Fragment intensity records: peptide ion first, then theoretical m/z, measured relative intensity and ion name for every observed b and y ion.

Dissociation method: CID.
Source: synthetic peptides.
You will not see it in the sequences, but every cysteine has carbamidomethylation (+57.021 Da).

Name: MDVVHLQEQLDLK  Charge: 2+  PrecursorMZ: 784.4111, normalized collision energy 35
247.07 80 b2
260.20 240 y2
346.14 220 b3
348.18 80 b6²⁺
375.22 110 y3
412.21 10 b7²⁺
437.24 60 y7²⁺
445.21 50 b4
488.31 70 y4
540.76 60 b9²⁺
562.31 799 y9²⁺
582.27 330 b5
597.30 40 b10²⁺
611.84 220 y10²⁺
616.37 250 y5
654.82 180 b11²⁺
661.38 839 y11²⁺
695.35 480 b6
711.36 80 b12²⁺
718.89 100 y12²⁺
745.41 240 y6
823.41 190 b7
873.47 470 y7
952.46 240 b8
986.55 739 y8
1080.51 150 b9
1123.61 999 y9
1193.60 180 b10
1222.68 110 y10
1308.63 769 b11
1321.75 20 y11
1421.71 250 b12

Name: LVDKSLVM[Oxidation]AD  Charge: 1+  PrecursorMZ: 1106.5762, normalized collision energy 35
451.19 20 y4
456.28 60 b4
543.31 180 b5
651.30 50 y6
656.40 190 b6
755.47 999 b7
779.40 150 y7
894.42 180 y8
902.50 370 b8
973.54 799 b9
993.49 10 y9

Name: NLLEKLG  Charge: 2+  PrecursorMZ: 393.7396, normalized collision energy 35
228.13 390 b2
317.22 20 y3
336.72 40 y6²⁺
341.22 150 b3
356.22 40 b6²⁺
446.26 260 y4
470.26 20 b4
559.34 999 y5
598.36 20 b5
672.43 10 y6
711.44 20 b6

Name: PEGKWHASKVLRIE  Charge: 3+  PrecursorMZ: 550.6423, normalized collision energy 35
227.10 90 b2
261.14 60 y2
284.12 20 b3
299.65 20 b5²⁺
315.20 20 y5²⁺
368.18 20 b6²⁺
379.25 30 y6²⁺
403.70 100 b7²⁺
412.22 50 b4
417.25 40 y3
422.77 50 y7²⁺
447.22 70 b8²⁺
458.28 140 y8²⁺
511.26 130 b9²⁺
526.81 90 y9²⁺
530.33 200 y4
560.80 20 b10²⁺
598.30 30 b5
617.34 20 b11²⁺
619.85 170 y10²⁺
629.40 200 y5
683.90 50 y11²⁺
695.39 70 b12²⁺
712.41 999 y12²⁺
735.36 50 b6
751.93 280 b13²⁺
757.49 70 y6
776.93 220 y13²⁺
806.39 30 b7
844.53 130 y7
893.43 20 b8
915.56 60 y8
1052.62 20 y9

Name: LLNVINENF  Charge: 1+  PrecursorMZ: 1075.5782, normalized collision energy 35
341.22 80 b3
409.17 50 y3
440.29 360 b4
523.21 180 y4
553.37 589 b5
636.30 350 y5
667.41 270 b6
735.37 150 y6
796.46 999 b7
849.41 270 y7
910.50 909 b8

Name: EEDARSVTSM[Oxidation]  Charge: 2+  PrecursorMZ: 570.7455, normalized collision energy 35
166.05 100 y1
253.09 500 y2
259.09 120 b2
301.13 20 b5²⁺
344.65 40 b6²⁺
354.13 529 y3
374.12 30 b3
384.19 30 y7²⁺
394.18 30 b7²⁺
441.70 50 y8²⁺
444.71 90 b8²⁺
445.16 20 b4
453.20 60 y4
488.22 40 b9²⁺
506.22 50 y9²⁺
540.23 200 y5
601.26 90 b5
688.29 999 b6
696.33 140 y6
767.37 120 y7
787.36 430 b7
882.40 230 y8
888.41 320 b8
975.44 180 b9

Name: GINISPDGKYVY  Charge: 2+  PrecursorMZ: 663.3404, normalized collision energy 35
281.15 50 y2
285.16 60 b3
398.24 100 b4
444.21 20 y3
485.27 220 b5
523.27 80 b10²⁺
572.31 20 y4
572.80 999 b11²⁺
578.29 120 y10²⁺
582.32 20 b6
629.33 20 y5
634.83 90 y11²⁺
697.35 10 b7
744.36 10 y6
754.37 10 b8
841.41 400 y7
882.47 60 b9
928.44 300 y8
1041.53 30 y9
1045.53 230 b10
1144.60 460 b11
1155.57 10 y10

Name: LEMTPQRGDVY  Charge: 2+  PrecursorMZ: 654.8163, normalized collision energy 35
243.13 270 b2
281.15 110 y2
374.17 80 b3
417.71 130 y7²⁺
428.72 50 b7²⁺
453.20 30 y4
457.23 140 b8²⁺
468.23 30 y8²⁺
475.22 280 b4
514.75 210 b9²⁺
533.75 170 y9²⁺
564.28 849 b10²⁺
572.27 10 b5
598.27 20 y10²⁺
609.30 100 y5
700.33 30 b6
737.36 20 y6
834.41 999 y7
856.43 100 b7
913.46 30 b8
935.46 280 y8
1028.48 220 b9
1066.50 310 y9
1127.55 130 b10

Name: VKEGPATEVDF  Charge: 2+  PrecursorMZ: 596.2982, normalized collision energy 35
228.17 100 b2
281.11 300 y2
357.21 50 b3
380.18 50 y3
406.71 20 b8²⁺
414.23 60 b4
456.25 40 b9²⁺
509.22 80 y4
511.29 40 b5
513.76 999 b10²⁺
546.76 30 y10²⁺
582.32 110 b6
610.27 50 y5
681.31 20 y6
683.37 250 b7
778.36 130 y7
812.41 230 b8
835.38 60 y8
911.48 739 b9
964.43 310 y9
1026.51 350 b10
1092.52 40 y10